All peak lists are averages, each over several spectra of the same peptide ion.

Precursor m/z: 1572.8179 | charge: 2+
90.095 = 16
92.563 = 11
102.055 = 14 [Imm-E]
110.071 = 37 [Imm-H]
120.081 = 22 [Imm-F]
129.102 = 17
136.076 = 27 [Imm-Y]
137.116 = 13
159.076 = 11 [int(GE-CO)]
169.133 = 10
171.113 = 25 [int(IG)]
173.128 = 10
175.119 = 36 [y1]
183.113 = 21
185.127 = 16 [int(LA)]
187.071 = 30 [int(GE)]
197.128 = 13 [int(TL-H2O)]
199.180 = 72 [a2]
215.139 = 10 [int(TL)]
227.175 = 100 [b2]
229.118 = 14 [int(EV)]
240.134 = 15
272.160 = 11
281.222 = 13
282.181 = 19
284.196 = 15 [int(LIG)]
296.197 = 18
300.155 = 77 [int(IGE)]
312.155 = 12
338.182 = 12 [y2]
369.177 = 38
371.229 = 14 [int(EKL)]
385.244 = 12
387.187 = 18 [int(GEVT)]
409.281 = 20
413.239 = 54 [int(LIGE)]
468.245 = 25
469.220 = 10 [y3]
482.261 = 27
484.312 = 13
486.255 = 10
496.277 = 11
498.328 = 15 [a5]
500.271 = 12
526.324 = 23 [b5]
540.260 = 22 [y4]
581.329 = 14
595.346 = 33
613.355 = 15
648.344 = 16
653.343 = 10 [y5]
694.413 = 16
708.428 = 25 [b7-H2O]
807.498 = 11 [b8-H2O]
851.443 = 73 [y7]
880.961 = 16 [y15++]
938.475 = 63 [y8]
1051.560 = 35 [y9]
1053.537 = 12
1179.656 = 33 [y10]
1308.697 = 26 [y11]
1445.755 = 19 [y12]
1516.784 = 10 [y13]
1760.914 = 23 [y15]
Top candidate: ILIGEVTVVDESEPFAHEKLSPTLAMYR
Confidence in the match: 0.99
Lower-ranked matches: n/a
Chemical formula: C142H226N34O44S | Share of listed intensity explained: 69% | Protein match: Bifunctional aldehyde-alcohol dehydrogenase AdhE (adhE, P0A9Q7) | Position in protein: 318-345

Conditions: The origin of the sample is Escherichia coli. Fragmentation = HCD.